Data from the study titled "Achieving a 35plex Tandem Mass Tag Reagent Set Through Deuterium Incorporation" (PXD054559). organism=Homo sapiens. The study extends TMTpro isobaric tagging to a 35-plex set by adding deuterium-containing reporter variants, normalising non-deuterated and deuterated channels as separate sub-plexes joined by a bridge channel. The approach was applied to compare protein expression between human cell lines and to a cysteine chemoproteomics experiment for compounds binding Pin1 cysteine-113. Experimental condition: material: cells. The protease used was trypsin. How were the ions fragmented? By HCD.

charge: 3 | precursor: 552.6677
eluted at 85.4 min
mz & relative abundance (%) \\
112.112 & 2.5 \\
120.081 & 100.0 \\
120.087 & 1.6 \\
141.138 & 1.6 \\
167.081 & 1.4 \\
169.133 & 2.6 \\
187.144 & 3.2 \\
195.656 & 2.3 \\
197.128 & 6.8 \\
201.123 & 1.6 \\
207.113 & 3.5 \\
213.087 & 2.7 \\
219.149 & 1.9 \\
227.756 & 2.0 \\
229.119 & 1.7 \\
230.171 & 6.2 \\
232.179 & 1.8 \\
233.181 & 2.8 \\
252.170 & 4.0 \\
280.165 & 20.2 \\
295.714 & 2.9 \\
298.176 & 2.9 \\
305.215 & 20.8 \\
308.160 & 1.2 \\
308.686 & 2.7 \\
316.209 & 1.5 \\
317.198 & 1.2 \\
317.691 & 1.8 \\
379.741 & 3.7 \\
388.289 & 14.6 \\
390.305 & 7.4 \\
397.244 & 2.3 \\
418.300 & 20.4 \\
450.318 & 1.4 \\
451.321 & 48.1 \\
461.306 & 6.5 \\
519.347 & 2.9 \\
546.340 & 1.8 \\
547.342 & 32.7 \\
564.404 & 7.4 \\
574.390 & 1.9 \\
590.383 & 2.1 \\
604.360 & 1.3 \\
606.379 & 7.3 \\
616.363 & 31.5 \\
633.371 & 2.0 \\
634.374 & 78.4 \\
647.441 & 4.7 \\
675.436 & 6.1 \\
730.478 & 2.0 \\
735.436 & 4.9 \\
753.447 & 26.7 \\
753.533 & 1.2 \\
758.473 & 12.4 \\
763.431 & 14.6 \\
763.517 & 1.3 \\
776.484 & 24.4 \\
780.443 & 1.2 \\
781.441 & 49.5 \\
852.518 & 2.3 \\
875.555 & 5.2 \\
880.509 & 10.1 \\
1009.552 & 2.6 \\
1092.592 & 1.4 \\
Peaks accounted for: 120.081 [imm. F] | 169.133 [internal-T[Dehydrated]L-28] | 197.128 [internal-T[Dehydrated]L] | 201.123 [internal-VE-28] | 213.087 [internal-ET[Dehydrated]] | 229.119 [internal-VE] | 305.215 [intact tag] | 379.741 [y4-18(2+)] | 390.305 [a1] | 418.300 [b1] | 451.321 [y1] | 519.347 [a2] | 547.342 [b2] | 564.404 [y2] | 606.379 [a3] | 616.363 [b3-18] | 634.374 [b3] | 647.441 [y3] | 753.447 [a4] | 758.473 [y4-18] | 763.431 [b4-18] | 776.484 [y4] | 781.441 [b4] | 852.518 [a5] | 875.555 [y5] | 880.509 [b5] | 1009.552 [b6] | 1092.592 [b7]
Peptide: [TMTpro]-IESFVET[Dehydrated]LK[TMTpro] (very likely, 90%)
Molecular formula: C65[13C]14H128N12[15N]4O21
Matched intensity: 82%
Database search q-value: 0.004
Observed mass: 1654.981 Da
Residues the ladder does not order: none